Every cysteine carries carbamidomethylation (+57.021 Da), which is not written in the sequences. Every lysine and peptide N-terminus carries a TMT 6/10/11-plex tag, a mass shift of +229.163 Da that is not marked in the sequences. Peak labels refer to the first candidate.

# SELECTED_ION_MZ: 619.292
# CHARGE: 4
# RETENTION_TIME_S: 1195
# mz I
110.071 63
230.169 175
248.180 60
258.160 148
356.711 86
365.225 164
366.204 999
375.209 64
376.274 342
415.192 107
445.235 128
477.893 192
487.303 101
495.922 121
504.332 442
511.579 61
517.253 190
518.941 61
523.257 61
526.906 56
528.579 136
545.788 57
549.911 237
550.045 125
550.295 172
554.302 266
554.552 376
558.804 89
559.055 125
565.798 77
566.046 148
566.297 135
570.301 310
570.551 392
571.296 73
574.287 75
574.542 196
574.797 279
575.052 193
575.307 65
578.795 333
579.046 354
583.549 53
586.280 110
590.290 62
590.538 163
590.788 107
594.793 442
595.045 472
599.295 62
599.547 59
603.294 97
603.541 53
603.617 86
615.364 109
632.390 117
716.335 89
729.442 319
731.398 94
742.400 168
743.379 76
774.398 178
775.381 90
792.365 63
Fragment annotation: 376.274 y1 +K; 504.332 y2 +Q; 632.390 y3 +Q; 729.442 y4 +P; 365.225 y4 2+; 258.160 b2 2+ +ER; 415.192 b4 2+ +FS(+79.97); 590.290 b7 2+ +PPR; 716.335 b9 2+ +HD; 477.893 b9 3+; 526.906 b10 3+ +M(+15.99); 487.303 y2-NH3; 615.364 y3-NH3; 356.711 y4-NH3 2+; 599.295 y8-H3PO4 2+; 774.398 y11-H3PO4 2+; 731.398 b4-H3PO4; 366.204 b4-H3PO4 2+; 594.793 prec-H3PO4 4+; 603.294 int. PPRHD; 110.071 imm(H); 230.169 whole tag; 595.045 prec-H3PO4 4+ 13C
Proposed sequence: ERFS(+79.97)PPRHDM(+15.99)S(+79.97)PQQK
Probability correct: 99%
Modified residues: phosphorylation on S4, oxidation on M10 and phosphorylation on S11
Calculated monoisotopic mass: 2473.1380 Da
Explained intensity: 45%
Backbone bonds with an ion: 9 of 14
Protein match: Serrate RNA effector molecule homolog (srrt, Q66I22)
Precursor neutral mass: 2473.139 Da
Order not shown by the fragments: E1-R2, F3-S4, P5-R7, H8-D9

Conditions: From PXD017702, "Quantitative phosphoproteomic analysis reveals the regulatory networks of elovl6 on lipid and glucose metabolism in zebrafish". The sample under study is from Danio rerio. Sample conditions: material: liver; extract: IMAC phosphopeptide enrichment; tmt mix: wild type and elovl6 knockout livers. The proteins were cleaved with trypsin. Fragmentation: HCD; instrument: Q Exactive Plus.